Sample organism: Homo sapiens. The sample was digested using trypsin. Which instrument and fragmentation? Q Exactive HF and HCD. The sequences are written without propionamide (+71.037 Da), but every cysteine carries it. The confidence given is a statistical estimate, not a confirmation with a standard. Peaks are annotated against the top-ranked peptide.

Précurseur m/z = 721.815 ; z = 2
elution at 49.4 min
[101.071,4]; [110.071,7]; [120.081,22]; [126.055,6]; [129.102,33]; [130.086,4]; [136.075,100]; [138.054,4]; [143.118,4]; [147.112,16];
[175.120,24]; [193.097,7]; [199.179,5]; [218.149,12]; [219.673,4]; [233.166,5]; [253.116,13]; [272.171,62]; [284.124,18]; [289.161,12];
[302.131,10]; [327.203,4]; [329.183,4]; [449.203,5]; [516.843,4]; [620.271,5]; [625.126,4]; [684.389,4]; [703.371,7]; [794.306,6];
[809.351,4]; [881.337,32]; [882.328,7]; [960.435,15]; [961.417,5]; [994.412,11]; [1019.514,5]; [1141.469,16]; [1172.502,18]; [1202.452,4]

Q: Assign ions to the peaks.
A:
175.120	y1
289.161	y2
620.271	y5
794.306	y6
881.337	y7
994.412	y8
302.131	b3
449.203	b4
284.124	b3-H2O
120.081	imm(F)

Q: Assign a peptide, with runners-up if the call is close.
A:
- DSVFLSCSEDNR [0.99]